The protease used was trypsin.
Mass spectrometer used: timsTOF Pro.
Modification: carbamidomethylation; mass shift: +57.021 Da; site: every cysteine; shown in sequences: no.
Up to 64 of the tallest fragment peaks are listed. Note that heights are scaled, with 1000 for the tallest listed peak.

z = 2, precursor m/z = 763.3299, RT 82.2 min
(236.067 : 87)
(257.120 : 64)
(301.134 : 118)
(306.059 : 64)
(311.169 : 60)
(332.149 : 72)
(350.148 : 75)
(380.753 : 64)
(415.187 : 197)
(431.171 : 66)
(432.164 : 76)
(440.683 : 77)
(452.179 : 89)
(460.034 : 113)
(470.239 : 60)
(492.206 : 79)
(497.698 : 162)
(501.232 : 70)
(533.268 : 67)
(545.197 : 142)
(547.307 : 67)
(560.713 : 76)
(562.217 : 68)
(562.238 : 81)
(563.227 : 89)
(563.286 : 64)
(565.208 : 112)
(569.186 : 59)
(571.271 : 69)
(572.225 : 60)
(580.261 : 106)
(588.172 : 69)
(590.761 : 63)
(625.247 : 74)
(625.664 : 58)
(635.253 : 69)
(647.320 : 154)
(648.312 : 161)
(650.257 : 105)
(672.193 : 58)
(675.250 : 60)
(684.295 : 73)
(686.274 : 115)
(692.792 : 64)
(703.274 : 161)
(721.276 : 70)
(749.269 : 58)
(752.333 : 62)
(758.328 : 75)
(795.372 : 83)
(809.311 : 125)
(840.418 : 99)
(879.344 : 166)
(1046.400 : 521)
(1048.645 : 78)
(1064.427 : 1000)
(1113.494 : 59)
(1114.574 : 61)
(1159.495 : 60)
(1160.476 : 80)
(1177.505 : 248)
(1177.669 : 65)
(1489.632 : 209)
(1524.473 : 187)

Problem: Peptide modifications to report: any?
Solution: Yes. What should be reported: oxidation on M5.

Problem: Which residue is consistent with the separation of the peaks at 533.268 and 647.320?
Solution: Spacing 114.052 -> asparagine (N), residue mass 114.043.

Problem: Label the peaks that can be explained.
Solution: y2 at 236.07, y5 at 533.27, y6 at 647.32, b2 at 257.12, b4 at 415.19, b5 at 562.24, b7 at 879.34, b9 at 1064.43, b10 at 1177.51, b5-NH3 at 545.20, b6-H2O at 675.25, b9-H2O at 1046.40, b10-H2O at 1159.50, b10-NH3 at 1160.48, internal-MWN at 432.16

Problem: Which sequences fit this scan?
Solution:
* QQSAM[+15.9949]MWNALLGC, probability 98%